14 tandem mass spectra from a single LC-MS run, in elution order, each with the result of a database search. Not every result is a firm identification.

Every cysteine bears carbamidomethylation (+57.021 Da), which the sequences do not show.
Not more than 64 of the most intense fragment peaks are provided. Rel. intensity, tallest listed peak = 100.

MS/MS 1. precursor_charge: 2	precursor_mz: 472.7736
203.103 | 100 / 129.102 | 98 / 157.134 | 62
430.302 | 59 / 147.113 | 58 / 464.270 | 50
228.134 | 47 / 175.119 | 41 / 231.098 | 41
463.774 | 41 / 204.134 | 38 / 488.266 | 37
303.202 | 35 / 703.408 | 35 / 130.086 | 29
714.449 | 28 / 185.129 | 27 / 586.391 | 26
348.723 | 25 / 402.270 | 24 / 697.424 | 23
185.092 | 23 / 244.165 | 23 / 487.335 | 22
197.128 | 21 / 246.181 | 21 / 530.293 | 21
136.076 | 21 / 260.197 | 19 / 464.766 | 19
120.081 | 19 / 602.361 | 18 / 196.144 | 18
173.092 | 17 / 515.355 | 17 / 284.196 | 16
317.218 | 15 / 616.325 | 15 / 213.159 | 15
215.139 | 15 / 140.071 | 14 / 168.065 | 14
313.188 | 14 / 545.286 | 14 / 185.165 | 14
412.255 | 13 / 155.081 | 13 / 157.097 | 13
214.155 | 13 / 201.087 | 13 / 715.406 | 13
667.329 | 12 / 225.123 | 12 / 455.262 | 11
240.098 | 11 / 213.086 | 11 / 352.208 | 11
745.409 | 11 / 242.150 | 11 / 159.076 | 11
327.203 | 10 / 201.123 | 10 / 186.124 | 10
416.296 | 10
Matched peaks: 147.113 y1 +K; 204.134 y2 +G; 303.202 y3 +V; 402.270 y4 +V; 515.355 y5 +I; 586.391 y6 +A; 714.449 y7 +Q; 231.098 b2 +TE; 129.102 y1-18; 130.086 y1-17; 186.124 y2-18; 697.424 y7-17; 213.086 b2-18; 203.103 a2; 284.196 internal AIV; 313.188 internal QAI; 412.255 internal QAIV
Candidate sequences:
1. TEQAIVVGK [0.99]
PTMs: none | Formula: C41H73N11O14 | Intensity explained: 37% | Backbone bonds with an ion: 7 of 8 | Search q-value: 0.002

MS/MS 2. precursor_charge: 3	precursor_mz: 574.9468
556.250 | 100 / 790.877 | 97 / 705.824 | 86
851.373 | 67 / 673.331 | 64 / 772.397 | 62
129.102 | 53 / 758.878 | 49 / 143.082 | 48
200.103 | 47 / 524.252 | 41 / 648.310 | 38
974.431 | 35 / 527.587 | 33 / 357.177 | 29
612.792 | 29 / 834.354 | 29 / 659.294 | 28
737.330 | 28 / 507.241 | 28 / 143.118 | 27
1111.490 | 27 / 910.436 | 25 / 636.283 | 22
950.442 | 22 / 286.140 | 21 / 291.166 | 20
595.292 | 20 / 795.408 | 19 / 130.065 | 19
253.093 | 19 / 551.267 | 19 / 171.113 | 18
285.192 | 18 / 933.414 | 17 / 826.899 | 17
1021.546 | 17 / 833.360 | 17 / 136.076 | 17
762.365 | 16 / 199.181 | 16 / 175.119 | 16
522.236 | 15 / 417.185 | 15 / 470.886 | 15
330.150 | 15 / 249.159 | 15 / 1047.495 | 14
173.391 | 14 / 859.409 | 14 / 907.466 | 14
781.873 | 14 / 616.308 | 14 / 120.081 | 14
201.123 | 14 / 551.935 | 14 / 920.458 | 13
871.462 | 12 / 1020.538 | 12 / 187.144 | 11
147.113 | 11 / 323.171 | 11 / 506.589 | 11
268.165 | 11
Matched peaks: 147.113 y1 +K; 291.166 y3 +GS; 507.241 y5 +TD; 636.283 y6 +E; 737.330 y7 +T; 851.373 y8 +N; 950.442 y9 +V; 285.192 b3 +VKG; 673.331 b6 +DSW; 772.397 b7 +V; 871.462 b8 +V; 129.102 y1-18; 833.360 y8-18; 834.354 y8-17; 417.185 y8-18^2+; 933.414 y9-17; 268.165 b3-17
Candidate sequences:
1. VKGDSWVVNTETDGSK via the M+1 peak [0.90]
PTMs: none | Formula: C73H116N20O28 | Intensity explained: 29% | Backbone bonds with an ion: 9 of 15 | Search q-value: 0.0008

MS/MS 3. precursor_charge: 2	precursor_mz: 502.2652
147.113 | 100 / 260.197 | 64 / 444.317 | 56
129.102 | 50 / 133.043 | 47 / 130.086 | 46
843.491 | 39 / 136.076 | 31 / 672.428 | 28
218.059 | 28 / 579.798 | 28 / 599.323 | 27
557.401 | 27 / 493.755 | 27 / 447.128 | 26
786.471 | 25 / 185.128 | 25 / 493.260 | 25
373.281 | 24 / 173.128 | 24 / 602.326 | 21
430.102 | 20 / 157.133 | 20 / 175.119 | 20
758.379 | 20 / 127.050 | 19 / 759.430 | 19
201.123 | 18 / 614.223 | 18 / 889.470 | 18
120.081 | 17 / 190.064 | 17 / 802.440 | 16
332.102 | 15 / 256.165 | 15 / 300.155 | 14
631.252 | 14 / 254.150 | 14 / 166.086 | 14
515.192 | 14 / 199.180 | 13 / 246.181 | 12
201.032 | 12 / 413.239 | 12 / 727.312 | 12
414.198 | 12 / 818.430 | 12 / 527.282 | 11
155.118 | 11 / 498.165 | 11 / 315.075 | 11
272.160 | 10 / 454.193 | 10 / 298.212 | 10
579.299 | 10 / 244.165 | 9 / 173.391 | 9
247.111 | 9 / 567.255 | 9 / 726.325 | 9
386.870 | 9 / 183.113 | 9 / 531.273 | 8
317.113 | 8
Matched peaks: 147.113 y1 +K; 260.197 y2 +I; 373.281 y3 +L; 444.317 y4 +A; 557.401 y5 +I; 672.428 y6 +D; 786.471 y7 +N; 843.491 y8 +G; 218.059 b2 +CG; 332.102 b3 +N; 447.128 b4 +D; 631.252 b6 +IA; 129.102 y1-18; 130.086 y1-17; 315.075 b3-17; 430.102 b4-17; 614.223 b6-17; 726.325 b7-18; 727.312 b7-17; 133.043 a1; 190.064 a2; 493.260 precursor-18^2+; 493.755 precursor-17^2+; 157.133 internal IA-28; 185.128 internal IA; 298.212 internal IAL; 300.155 internal DIA; 413.239 internal DIAL; 414.198 internal NDIA
Candidate sequences:
1. CGNDIALIK [0.99]
PTMs: only the fixed ones | Formula: C42H74N12O14S | Intensity explained: 61% | Backbone bonds with an ion: 8 of 8 | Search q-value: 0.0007

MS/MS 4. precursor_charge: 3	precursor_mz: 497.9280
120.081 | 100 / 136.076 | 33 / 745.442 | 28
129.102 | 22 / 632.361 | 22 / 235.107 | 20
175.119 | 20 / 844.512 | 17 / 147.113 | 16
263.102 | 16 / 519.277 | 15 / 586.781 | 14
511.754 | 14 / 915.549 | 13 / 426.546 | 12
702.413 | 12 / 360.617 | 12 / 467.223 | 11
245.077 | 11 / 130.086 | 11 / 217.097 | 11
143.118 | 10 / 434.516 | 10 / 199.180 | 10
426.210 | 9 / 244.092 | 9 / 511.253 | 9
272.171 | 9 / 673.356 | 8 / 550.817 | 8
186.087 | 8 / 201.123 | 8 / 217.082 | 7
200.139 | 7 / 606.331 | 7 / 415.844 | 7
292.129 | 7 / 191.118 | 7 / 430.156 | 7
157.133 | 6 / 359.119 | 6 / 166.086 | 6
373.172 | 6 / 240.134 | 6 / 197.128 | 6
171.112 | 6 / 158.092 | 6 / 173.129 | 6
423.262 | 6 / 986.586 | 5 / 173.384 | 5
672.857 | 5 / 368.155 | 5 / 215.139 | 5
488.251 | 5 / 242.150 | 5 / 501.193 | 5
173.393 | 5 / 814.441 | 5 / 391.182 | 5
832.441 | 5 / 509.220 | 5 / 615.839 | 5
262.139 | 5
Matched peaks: none
Candidate sequences: unassigned

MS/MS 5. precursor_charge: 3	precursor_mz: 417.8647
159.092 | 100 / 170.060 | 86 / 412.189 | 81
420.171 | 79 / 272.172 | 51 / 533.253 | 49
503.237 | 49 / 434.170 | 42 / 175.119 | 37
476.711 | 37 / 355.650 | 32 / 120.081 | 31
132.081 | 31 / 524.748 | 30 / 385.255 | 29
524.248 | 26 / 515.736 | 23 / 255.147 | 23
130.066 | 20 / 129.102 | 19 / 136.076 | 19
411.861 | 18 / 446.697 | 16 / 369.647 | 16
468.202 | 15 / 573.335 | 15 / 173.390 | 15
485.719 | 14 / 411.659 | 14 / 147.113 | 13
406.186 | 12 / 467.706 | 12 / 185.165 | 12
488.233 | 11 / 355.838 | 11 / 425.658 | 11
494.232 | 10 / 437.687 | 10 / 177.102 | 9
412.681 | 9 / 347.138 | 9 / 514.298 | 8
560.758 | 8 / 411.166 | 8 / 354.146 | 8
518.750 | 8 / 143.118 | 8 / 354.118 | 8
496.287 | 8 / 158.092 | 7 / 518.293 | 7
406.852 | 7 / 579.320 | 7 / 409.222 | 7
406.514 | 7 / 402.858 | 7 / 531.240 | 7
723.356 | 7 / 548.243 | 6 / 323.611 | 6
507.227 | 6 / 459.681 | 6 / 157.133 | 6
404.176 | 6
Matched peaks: 175.119 y1 +R; 272.172 y2 +P; 385.255 y3 +L; 412.681 y7^2+; 476.711 y8^2+ +Q; 533.253 y9^2+ +L; 355.838 y9^3+; 158.092 y1-17; 255.147 y2-17; 467.706 y8-18^2+; 468.202 y8-17^2+; 524.248 y9-18^2+; 411.861 precursor-18^3+; 412.189 precursor-17^3+; 159.092 immonium W; 524.748 y9-18^2+ M+1
Candidate sequences:
1. WLQGSQELPR with a calcium ion in place of two protons (+37.947 Da) (unlocalised) [0.90]

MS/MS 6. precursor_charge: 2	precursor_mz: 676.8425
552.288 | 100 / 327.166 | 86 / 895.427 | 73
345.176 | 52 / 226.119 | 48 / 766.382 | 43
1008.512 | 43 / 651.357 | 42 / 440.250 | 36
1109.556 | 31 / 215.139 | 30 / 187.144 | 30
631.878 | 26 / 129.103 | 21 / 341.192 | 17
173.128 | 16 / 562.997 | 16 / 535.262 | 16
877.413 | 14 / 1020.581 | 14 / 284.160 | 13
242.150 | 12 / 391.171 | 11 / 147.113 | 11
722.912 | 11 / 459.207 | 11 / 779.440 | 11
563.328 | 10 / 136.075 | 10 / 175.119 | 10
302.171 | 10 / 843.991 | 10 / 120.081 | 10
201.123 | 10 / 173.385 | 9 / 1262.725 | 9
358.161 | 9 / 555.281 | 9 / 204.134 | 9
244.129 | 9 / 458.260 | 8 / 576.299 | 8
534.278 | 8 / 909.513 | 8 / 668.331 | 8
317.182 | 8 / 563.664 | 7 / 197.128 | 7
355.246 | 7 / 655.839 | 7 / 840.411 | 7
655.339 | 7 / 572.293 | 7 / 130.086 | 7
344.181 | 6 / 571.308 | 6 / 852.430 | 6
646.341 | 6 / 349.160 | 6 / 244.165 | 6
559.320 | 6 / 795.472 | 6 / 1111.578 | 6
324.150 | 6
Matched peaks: 147.113 y1 +K; 204.134 y2 +G; 341.192 y3 +H; 552.288 y5 +PN; 651.357 y6 +V; 766.382 y7 +D; 895.427 y8 +E; 1008.512 y9 +L; 1109.556 y10 +T; 555.281 y10^2+; 244.129 b2 +(+43.01)-SL; 345.176 b3 +T; 458.260 b4 +L; 129.103 y1-18; 130.086 y1-17; 535.262 y5-17; 877.413 y8-18; 226.119 b2-18; 327.166 b3-18; 440.250 b4-18; 317.182 a3; 668.331 precursor-17^2+; 187.144 internal LT-28; 197.128 internal VP; 215.139 internal LT; 344.181 internal TLE; 349.160 internal PNH; 358.161 internal LED; 459.207 internal TLED
Candidate sequences:
1. (+43.01)-SLTLEDVPNHGK [0.90]
PTMs: carbamylation on the N-terminus | Formula: C57H93N17O21 | Intensity explained: 70% | Backbone bonds with an ion: 9 of 11 | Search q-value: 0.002

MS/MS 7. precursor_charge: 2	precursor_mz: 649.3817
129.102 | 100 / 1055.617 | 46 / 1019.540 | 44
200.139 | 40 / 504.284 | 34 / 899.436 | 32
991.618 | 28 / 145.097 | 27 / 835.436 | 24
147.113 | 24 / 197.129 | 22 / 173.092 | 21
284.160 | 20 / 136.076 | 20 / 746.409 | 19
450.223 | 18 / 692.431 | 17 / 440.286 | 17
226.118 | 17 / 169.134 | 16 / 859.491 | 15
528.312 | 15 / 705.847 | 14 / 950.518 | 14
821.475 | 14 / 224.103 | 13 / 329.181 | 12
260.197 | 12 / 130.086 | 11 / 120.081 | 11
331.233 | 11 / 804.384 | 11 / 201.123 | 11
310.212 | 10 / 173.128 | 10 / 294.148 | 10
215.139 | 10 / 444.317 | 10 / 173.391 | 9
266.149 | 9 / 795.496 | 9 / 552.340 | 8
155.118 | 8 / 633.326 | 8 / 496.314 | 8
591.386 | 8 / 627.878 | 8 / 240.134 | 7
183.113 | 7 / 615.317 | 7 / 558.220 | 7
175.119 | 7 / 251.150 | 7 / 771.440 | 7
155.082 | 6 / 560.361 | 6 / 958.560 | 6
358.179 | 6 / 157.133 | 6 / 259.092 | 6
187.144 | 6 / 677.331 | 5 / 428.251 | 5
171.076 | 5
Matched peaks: 147.113 y1 +K; 294.148 y2 +M(+15.99); 504.284 y4 +PI; 633.326 y5 +E; 746.409 y6 +L; 859.491 y7 +I; 958.560 y8 +V; 1055.617 y9 +P; 528.312 y9^2+; 129.102 y1-18; 130.086 y1-17; 440.286 y4-64; 615.317 y5-18; 795.496 y7-64; 991.618 y9-64; 496.314 y9-64^2+; 226.118 b2-17; 310.212 internal PVI; 358.179 internal PIM(+15.99); 552.340 internal PVILE
Candidate sequences:
1. (+43.01)-AKPVILEPIM(+15.99)K [0.90]
PTMs: carbamylation on the N-terminus and oxidation on M10 | Formula: C59H104N14O16S | Intensity explained: 41% | Backbone bonds with an ion: 8 of 10 | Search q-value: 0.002

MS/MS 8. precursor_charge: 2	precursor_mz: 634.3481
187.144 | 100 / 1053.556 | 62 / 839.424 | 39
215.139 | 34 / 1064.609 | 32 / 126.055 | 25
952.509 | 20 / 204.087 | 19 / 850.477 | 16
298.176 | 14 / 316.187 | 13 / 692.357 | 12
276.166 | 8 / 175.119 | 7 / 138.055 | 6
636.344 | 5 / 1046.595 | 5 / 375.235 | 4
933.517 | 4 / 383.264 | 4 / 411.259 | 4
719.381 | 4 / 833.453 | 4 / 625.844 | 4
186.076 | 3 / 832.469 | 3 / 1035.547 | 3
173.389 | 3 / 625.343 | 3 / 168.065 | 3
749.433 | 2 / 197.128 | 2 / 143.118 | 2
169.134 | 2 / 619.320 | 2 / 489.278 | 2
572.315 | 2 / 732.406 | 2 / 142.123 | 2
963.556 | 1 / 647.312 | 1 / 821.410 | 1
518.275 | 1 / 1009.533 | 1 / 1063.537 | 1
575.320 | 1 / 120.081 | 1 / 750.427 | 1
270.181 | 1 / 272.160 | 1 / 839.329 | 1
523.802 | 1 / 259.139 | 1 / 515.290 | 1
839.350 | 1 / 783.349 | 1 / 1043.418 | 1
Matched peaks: 175.119 y1 +R; 276.166 y2 +T; 375.235 y3 +V; 692.357 y4 +N(+203.08); 839.424 y5 +F; 952.509 y6 +L; 1053.556 y7 +T; 215.139 b2 +TL; 316.187 b3 +T; 259.139 y2-17; 821.410 y5-18; 1035.547 y7-18; 518.275 y7-18^2+; 197.128 b2-18; 298.176 b3-18; 411.259 b4-18; 187.144 a2; 625.343 precursor-18^2+; 120.081 immonium F; 625.844 precursor-18^2+ M+1
Candidate sequences:
1. TLTLFN(+203.08)VTR [0.90]
PTMs: an N-acetylhexosamine on N6 | Formula: C56H94N14O19 | Intensity explained: 66% | Backbone bonds with an ion: 7 of 8 | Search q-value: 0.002

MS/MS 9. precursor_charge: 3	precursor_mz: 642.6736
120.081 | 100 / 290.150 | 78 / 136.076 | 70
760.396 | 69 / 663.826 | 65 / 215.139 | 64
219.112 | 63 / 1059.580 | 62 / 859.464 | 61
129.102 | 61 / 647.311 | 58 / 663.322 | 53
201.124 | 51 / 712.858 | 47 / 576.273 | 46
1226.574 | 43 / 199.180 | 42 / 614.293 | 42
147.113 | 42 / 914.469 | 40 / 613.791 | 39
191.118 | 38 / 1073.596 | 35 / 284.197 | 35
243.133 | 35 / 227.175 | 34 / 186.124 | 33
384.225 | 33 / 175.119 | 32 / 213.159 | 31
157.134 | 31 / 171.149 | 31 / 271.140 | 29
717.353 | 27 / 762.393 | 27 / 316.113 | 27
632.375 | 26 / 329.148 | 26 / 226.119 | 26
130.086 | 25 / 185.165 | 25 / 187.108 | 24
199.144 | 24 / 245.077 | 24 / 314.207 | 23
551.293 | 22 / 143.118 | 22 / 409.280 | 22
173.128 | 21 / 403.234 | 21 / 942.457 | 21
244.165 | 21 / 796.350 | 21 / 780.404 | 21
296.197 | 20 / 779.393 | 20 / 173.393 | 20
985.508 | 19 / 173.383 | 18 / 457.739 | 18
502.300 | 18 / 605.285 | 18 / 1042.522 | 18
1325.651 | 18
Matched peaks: 147.113 y1 +K; 1226.574 y13; 613.791 y13^2+; 762.393 y16^2+ +VVV; 219.112 b2 +FA; 290.150 b3 +A; 403.234 b4 +L; 502.300 b5 +V; 1325.651 b13; 663.322 b13^2+; 712.858 b14^2+ +V; 129.102 y1-18; 130.086 y1-17; 186.124 y2-18; 187.108 y2-17; 576.273 y12-18^2+; 191.118 a2; 284.197 internal ALV; 120.081 immonium F; 614.293 y13^2+ M+1; 663.826 b13^2+ M+1
Candidate sequences:
1. FAALVVVGDENGH(+15.99)VGIGAGK [0.35]
2. anything else [0.65]

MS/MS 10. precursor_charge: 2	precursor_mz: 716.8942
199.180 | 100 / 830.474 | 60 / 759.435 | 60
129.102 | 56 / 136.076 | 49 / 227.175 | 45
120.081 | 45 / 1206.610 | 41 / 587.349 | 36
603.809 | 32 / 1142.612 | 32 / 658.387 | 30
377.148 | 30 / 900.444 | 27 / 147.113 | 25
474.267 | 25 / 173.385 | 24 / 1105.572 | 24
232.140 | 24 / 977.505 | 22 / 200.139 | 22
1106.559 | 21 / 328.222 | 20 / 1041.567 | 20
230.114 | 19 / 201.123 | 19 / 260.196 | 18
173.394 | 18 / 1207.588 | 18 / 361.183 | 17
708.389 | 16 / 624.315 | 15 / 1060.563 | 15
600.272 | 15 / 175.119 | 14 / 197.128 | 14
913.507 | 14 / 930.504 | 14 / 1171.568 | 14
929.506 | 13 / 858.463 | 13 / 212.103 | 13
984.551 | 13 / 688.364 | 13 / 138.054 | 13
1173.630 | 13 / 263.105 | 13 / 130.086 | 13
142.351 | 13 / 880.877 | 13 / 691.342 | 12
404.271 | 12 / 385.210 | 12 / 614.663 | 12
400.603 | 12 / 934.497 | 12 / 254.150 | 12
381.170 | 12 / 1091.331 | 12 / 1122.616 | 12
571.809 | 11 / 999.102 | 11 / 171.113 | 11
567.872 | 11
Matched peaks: none
Candidate sequences: unassigned

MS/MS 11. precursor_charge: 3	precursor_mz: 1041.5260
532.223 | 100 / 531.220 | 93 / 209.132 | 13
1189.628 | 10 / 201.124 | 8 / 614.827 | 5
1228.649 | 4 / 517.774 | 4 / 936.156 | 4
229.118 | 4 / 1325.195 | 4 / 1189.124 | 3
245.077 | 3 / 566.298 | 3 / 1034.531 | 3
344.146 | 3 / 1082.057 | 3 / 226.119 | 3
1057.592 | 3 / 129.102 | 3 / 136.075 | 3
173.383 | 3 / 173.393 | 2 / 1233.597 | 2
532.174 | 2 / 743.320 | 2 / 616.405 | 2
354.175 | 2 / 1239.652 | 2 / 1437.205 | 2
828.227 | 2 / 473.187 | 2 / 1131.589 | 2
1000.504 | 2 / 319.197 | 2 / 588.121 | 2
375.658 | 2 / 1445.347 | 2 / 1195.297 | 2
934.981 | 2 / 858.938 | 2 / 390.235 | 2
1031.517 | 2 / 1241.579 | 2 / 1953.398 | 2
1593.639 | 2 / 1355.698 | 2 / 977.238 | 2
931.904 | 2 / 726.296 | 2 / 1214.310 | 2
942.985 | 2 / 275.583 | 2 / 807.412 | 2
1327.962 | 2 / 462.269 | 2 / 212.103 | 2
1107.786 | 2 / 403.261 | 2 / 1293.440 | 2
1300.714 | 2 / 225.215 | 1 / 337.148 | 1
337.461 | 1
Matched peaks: 319.197 y3 +ATK; 390.235 y4 +A; 616.405 y6 +LI; 1057.592 y10; 1300.714 y12 +DK; 1082.057 y20^2+; 1189.124 y22^2+ +TL; 229.118 b2 +DI; 344.146 b3 +D; 473.187 b4 +E; 743.320 b7 +GNV; 129.102 y1-18; 1437.205 y27-18^2+; 726.296 b7-17; 201.124 a2; 1034.531 precursor-18^3+; 136.075 immonium Y; 1189.628 y22^2+ M+1
Candidate sequences:
1. DIDEGNVTLADLEAYSLDKPQSELIAATK via the M+3 peak [0.85]
2. anything else [0.15]
PTMs: none | Formula: C135H219N33O51 | Intensity explained: 16% | Backbone bonds with an ion: 10 of 28

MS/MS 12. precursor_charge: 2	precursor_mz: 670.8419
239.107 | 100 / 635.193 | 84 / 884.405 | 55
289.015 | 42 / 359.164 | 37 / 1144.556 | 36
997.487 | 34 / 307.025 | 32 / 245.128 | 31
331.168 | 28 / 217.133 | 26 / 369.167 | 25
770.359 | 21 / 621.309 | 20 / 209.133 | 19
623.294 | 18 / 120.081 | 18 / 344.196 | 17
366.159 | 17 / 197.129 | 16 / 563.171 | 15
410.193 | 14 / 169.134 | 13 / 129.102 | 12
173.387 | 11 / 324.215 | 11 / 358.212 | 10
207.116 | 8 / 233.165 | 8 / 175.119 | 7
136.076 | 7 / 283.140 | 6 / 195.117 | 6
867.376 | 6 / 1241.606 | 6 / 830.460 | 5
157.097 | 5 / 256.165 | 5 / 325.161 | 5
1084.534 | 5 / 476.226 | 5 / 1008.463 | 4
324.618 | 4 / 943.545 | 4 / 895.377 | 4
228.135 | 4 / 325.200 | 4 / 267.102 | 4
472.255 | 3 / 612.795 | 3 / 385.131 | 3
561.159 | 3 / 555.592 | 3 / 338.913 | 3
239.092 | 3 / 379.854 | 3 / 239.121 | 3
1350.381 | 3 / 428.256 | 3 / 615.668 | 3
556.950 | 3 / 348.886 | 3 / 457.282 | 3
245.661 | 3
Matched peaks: 175.119 y1 +R; 476.226 y4 +D(-18.01)GF; 623.294 y5 +F; 770.359 y6 +F; 884.405 y7 +N; 997.487 y8 +I; 1144.556 y9 +F; 1241.606 y10 +P; 621.309 y10^2+; 197.129 b2 +VP; 344.196 b3 +F; 457.282 b4 +I; 867.376 y7-17; 612.795 y10-17^2+; 169.134 a2; 358.212 internal PFI; 472.255 internal PFIN; 120.081 immonium F
Candidate sequences:
1. VPFINFFD(-18.01)GFR [0.85]
2. anything else [0.15]
PTMs: dehydration on D8 | Formula: C68H89N15O14 | Intensity explained: 32% | Backbone bonds with an ion: 8 of 10 | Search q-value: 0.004

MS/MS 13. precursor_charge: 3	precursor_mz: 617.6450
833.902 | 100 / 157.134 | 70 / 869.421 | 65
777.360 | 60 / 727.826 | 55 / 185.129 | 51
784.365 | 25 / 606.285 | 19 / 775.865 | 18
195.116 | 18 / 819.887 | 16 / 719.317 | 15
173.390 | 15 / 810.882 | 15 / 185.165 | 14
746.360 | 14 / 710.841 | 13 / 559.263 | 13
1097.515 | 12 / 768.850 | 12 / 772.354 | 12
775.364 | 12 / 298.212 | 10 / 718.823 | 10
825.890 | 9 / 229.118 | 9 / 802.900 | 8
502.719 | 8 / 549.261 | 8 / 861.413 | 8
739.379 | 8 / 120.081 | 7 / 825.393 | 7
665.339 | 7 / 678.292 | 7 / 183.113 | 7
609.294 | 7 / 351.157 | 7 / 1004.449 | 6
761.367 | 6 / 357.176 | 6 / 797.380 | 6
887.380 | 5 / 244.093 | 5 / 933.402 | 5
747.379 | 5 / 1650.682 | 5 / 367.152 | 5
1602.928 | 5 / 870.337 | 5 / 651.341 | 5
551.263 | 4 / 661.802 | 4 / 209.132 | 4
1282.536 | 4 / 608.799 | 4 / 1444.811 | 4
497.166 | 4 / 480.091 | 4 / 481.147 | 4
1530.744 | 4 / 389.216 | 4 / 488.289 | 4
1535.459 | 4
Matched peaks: 887.380 y7; 1097.515 y9 +PL; 185.129 b2 +LA; 298.212 b3 +L; 229.118 y2-18; 357.176 y3-18; 157.134 a2; 120.081 immonium F
Candidate sequences:
1. LALVNENPLDVLFQEV with a calcium ion in place of two protons (+37.947 Da); the site is not settled [0.40]
2. anything else [0.60]

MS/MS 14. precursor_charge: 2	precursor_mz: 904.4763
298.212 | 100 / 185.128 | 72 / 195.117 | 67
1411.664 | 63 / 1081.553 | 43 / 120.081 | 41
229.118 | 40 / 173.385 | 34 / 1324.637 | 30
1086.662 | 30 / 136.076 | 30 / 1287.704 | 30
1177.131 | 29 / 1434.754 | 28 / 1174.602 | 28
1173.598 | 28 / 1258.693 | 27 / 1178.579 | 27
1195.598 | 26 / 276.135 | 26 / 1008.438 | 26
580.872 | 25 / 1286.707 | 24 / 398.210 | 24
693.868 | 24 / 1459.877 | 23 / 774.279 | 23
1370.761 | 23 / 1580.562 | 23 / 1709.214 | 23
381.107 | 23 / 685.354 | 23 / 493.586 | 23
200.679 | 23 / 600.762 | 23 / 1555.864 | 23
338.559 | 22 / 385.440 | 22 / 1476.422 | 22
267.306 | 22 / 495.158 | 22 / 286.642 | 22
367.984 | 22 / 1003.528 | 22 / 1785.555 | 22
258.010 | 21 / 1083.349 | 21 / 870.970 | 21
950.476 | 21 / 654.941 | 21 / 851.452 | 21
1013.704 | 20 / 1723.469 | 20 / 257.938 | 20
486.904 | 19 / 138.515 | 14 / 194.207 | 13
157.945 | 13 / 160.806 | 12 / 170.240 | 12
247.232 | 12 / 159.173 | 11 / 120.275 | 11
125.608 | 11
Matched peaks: 1081.553 y9; 1195.598 y10 +N; 1324.637 y11 +E; 1411.664 y12 +S; 185.128 b2 +LA; 298.212 b3 +L; 1286.707 b12; 229.118 y2-18; 1178.579 y10-17; 1258.693 a12; 120.081 immonium F; 1287.704 b12 M+1
Candidate sequences:
1. LALVSENPLDVLFQEV with a sodium ion in place of a proton (+21.982 Da); the site is not settled [0.90]

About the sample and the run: Label-free metaproteomics of stool microbes from healthy volunteers and ulcerative colitis patients, run in parallel with 16S rRNA sequencing, to find proteins differing between the groups. A subset of samples was also enriched with a biotinylated fluorophosphonate probe to profile active serine hydrolases. Sample conditions: organism: human gut microbiota; material: fecal microbes (stool). For digestion, trypsin was used. Precursors were fragmented using HCD; instrument: Orbitrap Fusion.